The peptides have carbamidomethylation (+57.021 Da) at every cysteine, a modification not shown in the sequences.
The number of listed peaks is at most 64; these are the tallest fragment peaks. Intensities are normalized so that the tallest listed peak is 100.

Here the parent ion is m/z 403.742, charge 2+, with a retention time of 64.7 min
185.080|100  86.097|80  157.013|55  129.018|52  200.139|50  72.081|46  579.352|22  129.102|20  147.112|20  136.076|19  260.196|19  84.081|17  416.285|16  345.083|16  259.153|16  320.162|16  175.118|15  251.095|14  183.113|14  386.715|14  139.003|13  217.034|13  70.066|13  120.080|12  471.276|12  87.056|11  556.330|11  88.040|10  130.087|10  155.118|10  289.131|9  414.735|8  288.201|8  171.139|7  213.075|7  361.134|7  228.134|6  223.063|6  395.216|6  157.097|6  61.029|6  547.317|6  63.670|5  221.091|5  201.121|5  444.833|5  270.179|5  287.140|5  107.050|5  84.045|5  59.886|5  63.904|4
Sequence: NLYGVLK
Match probability: 90%
Modified residues: none
Molecular formula: C38H63N9O10
Backbone bonds with an ion: 4 of 6
Species: Bacillus atrophaeus
Stretches of unproven order: N1-L2, G4-V5
What each peak is: {"72.08": "imm(V)", "84.08": "imm(K-NH3)", "86.10": "imm(L/I)", "87.06": "a1", "129.10": "y1-H2O", "130.09": "y1-NH3", "136.08": "imm(Y)", "147.11": "y1", "200.14": "a2", "228.13": "b2", "260.20": "y2", "270.18": "internal GVL", "320.16": "internal YGV", "416.29": "y4", "579.35": "y5"}

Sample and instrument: Organism(s): Bacillus atrophaeus ATCC 9372. Recorded for this sample: strain: ATCC 9372; material: spores; extract: SDS-PAGE single band, trypsin digest. The digest was prepared with trypsin. Data were collected on Q Exactive HF.